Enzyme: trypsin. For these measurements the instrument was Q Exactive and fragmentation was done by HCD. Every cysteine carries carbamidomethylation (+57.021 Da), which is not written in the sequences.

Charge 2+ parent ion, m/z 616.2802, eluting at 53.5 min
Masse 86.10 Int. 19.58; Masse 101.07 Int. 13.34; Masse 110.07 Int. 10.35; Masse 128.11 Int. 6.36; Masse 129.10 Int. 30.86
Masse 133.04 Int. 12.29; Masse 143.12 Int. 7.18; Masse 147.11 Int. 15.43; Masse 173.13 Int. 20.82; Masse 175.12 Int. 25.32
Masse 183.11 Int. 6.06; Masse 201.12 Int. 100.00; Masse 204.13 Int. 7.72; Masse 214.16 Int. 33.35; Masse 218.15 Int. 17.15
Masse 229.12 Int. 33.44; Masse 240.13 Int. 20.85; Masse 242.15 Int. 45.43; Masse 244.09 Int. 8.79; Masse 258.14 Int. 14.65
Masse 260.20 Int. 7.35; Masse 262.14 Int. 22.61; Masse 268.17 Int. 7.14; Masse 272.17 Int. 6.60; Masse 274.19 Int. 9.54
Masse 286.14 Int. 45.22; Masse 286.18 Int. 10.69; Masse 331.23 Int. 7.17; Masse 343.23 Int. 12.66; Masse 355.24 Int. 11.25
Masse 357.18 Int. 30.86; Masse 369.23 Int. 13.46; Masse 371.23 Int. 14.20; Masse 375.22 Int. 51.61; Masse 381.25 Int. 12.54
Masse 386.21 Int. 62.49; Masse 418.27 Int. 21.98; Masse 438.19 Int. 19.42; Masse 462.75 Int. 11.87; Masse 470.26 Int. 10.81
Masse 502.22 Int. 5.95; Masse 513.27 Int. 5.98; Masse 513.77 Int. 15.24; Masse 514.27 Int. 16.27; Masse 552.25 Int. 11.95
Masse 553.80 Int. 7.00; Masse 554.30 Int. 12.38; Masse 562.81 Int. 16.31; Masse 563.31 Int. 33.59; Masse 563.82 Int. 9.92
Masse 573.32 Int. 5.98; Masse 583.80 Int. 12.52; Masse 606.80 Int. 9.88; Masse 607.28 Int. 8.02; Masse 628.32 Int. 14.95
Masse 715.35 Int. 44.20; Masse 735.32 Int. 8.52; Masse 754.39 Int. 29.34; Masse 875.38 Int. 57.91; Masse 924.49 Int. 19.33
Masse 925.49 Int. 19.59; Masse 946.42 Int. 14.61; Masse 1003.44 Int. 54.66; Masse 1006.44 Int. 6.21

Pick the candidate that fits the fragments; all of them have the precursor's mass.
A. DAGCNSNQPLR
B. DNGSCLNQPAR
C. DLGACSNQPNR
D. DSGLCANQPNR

Option C, DLGACSNQPNR. Matched b and y ions: 2 for A, 1 for B, 13 for C and 4 for D.

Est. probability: 0.99
Identified fragments:
86.10	imm L/I
101.07	imm Q
133.04	imm C(cam)
175.12	y1+
201.12	a2+
229.12	b2+
242.15	int LGA
258.14	a3+
286.14	b3+
357.18	b4+
386.21	y3+
438.19	y7++
502.22	y9++
514.27	y4+
607.28	precursor-H2O++
628.32	y5+
715.35	y6+
875.38	y7+
946.42	y8+
1003.44	y9+